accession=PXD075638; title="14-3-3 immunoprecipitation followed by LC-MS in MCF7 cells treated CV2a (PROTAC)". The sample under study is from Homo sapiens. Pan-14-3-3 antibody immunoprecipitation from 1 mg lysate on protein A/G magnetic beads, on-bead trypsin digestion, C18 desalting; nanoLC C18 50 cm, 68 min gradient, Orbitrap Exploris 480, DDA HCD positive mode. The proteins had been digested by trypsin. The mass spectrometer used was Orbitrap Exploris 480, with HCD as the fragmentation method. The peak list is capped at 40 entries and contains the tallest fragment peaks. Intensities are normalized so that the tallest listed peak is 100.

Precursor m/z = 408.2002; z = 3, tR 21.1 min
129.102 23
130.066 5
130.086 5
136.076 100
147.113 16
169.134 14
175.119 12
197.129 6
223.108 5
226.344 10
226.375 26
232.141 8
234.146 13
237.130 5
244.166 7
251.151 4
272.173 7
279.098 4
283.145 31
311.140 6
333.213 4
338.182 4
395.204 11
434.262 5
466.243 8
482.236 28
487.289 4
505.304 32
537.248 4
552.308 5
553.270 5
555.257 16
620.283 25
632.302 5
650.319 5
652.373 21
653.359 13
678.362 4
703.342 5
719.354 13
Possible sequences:
#1 EWKEPASYGR (very strong, 99%)
Precursor mass error: +0.8 ppm | Explained intensity: 35% | Backbone bonds with an ion: 6 of 9 | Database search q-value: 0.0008 | Protein: Pleckstrin homology domain-containing family A member 6 (PLEKHA6, Q9Y2H5) | Taxon: Homo sapiens | Neutral mass: 1221.579 Da | Residues the ladder does not order: E1-E4
Annotated peaks:
- 175.119: y1
- 232.141: y2
- 395.204: y3
- 482.236: y4
- 553.270: y5
- 650.319: y6
- 555.257: b4-H2O
- 136.076: immonium Y